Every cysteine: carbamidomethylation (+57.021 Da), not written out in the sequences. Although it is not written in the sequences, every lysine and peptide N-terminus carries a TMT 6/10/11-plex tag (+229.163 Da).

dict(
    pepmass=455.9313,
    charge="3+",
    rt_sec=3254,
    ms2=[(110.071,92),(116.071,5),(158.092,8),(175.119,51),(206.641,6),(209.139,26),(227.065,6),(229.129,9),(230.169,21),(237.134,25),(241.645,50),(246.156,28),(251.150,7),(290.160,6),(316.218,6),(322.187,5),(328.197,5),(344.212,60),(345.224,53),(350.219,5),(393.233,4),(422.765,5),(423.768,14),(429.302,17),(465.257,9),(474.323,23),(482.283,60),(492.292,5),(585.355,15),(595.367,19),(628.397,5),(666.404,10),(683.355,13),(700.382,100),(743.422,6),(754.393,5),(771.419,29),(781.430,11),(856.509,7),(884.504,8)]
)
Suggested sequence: NLQDALHVAR
Posterior probability: 0.99
PTMs: only the fixed ones | Monoisotopic mass: 1364.7727 Da | Explained intensity: 91% | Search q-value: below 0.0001 | Order taken from the database: L2-Q3
Annotated peaks:
- imm(H), 110.07
- y1-NH3, 158.09
- y1, 175.12
- internal HV-CO, 209.14
- y2-NH3, 229.13
- tag ion, 230.17
- internal HV, 237.13
- y4(2+), 241.65
- y2, 246.16
- internal LH, 251.15
- a1, 316.22
- internal ALH, 322.19
- y3-NH3, 328.20
- b1, 344.21
- y3, 345.22
- internal LHV, 350.22
- a2, 429.30
- y4-NH3, 465.26
- y4, 482.28
- b3, 585.36
- y5, 595.37
- y6, 666.40
- b4-NH3, 683.36
- b4, 700.38
- a5, 743.42
- b5-NH3, 754.39
- b5, 771.42
- y7, 781.43
- a6, 856.51
- b6, 884.50

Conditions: Organism of origin: Drosophila melanogaster. Recorded for this sample: material: embryos; time: 18-24 h after egg laying; extract: anti-HA immunoprecipitation; mixed conditions: BRWD3-HA IP and Oregon-R control IP, 3 replicates each. The protease here was trypsin. For these measurements the instrument was Orbitrap Fusion and fragmentation was done by HCD.